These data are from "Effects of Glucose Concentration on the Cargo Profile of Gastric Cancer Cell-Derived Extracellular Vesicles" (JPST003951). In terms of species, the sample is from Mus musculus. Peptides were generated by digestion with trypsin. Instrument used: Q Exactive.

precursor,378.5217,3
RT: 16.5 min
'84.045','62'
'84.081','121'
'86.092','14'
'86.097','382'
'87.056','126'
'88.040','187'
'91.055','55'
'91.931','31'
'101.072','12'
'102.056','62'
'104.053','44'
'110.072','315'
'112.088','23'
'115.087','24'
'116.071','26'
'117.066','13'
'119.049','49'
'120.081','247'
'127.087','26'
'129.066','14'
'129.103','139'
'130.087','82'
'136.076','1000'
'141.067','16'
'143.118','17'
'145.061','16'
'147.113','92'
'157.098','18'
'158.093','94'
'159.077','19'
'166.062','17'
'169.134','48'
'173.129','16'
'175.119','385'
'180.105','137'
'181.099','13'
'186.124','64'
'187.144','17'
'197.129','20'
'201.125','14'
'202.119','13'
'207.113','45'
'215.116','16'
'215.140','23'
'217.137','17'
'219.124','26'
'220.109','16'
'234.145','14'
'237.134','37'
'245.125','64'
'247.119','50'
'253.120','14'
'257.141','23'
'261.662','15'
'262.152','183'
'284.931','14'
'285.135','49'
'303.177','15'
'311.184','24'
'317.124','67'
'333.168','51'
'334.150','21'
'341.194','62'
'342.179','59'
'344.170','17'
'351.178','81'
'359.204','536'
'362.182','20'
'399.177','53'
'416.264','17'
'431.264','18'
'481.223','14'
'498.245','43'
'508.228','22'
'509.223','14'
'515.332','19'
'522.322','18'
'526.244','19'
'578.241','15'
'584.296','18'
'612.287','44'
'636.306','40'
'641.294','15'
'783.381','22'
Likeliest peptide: NVHFNYPSR (prob. 99%)
Mods: none; Precursor error: +1.7 ppm; Matched intensity: 63%; Bonds covered: 6 of 8; Precursor neutral mass: 1132.543 Da
Ion assignments:
- y1, 175.119
- y2, 262.152
- y3, 359.204
- y3(2+), 180.105
- y5, 636.306
- y6, 783.381
- b3, 351.178
- b4, 498.245
- b5, 612.287
- y1-17, 158.093
- y2-17, 245.125
- y3-18, 341.194
- y3-17, 342.179
- y4-17(2+), 253.120
- b3-18, 333.168
- b3-17, 334.150
- b4-17, 481.223
- a1, 87.056
- a2, 186.124
- a5, 584.296
- internal-VH, 237.134
- internal-HF-28, 257.141
- internal-HF, 285.135
- internal-HFN, 399.177
- Imm-H, 110.072
- Imm-R-17, 112.088
- Imm-F, 120.081
- Imm-Y, 136.076